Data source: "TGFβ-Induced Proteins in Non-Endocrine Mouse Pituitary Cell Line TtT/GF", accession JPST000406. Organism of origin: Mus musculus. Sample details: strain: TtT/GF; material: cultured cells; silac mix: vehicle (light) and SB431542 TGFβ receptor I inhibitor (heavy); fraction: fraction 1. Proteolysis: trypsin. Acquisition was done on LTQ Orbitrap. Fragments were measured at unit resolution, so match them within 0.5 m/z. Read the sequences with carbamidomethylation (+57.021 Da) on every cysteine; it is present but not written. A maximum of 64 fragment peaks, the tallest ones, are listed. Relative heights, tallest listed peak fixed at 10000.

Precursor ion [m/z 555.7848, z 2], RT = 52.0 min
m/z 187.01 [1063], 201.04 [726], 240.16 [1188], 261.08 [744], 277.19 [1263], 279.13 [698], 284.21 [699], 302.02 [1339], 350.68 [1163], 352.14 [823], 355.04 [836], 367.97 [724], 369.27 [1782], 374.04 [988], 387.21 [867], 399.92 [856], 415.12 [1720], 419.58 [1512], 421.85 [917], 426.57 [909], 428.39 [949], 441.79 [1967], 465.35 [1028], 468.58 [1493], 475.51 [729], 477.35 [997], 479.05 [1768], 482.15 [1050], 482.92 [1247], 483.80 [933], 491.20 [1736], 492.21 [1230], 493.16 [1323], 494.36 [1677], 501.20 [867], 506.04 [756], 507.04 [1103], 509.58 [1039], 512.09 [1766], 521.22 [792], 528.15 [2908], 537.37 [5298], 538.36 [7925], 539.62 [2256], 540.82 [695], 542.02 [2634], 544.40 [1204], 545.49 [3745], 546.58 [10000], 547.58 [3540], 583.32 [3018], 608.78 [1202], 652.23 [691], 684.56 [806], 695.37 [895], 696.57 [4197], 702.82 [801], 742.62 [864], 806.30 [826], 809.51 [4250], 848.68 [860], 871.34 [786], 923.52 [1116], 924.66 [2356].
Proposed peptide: DADLLDVESK(+6) (prob. 99%)
Molecular formula: C40[13C]6H77N11O20; Calculated mass: 1109.5548 Da; Explained intensity: 33%; Cleavages seen: 6 of 9; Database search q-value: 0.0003; Organism: Mus musculus; Measured neutral mass: 1109.555 Da; Order not shown by the fragments: D1-A2, D6-V7, S9-K10
Matched peaks:
m/z 187.01 [1063] (b2+), 201.04 [726] (unassigned), 240.16 [1188] (y2+), 261.08 [744] (unassigned), 277.19 [1263] (unassigned), 279.13 [698] (unassigned), 284.21 [699] (b3-H2O+), 302.02 [1339] (b3+), 350.68 [1163] (unassigned), 352.14 [823] (unassigned), 355.04 [836] (unassigned), 367.97 [724] (unassigned), 369.27 [1782] (y3+), 374.04 [988] (unassigned), 387.21 [867] (a4+), 399.92 [856] (unassigned), 415.12 [1720] (b4+), 419.58 [1512] (unassigned), 421.85 [917] (unassigned), 426.57 [909] (unassigned), 428.39 [949] (unassigned), 441.79 [1967] (unassigned), 465.35 [1028] (unassigned), 468.58 [1493] (unassigned), 475.51 [729] (unassigned), 477.35 [997] (unassigned), 479.05 [1768] (unassigned), 482.15 [1050] (unassigned), 482.92 [1247] (unassigned), 483.80 [933] (unassigned), 491.20 [1736] (unassigned), 492.21 [1230] (unassigned), 493.16 [1323] (unassigned), 494.36 [1677] (unassigned), 501.20 [867] (unassigned), 506.04 [756] (unassigned), 507.04 [1103] (unassigned), 509.58 [1039] (unassigned), 512.09 [1766] (unassigned), 521.22 [792] (unassigned), 528.15 [2908] (b5+), 537.37 [5298] (unassigned), 538.36 [7925] (unassigned), 539.62 [2256] (unassigned), 540.82 [695] (unassigned), 542.02 [2634] (unassigned), 544.40 [1204] (unassigned), 545.49 [3745] (unassigned), 546.58 [10000] (parent-H2O++), 547.58 [3540] (unassigned), 583.32 [3018] (y5+), 608.78 [1202] (unassigned), 652.23 [691] (unassigned), 684.56 [806] (unassigned), 695.37 [895] (unassigned), 696.57 [4197] (y6+), 702.82 [801] (unassigned), 742.62 [864] (unassigned), 806.30 [826] (unassigned), 809.51 [4250] (y7+), 848.68 [860] (unassigned), 871.34 [786] (b8+), 923.52 [1116] (unassigned), 924.66 [2356] (y8+).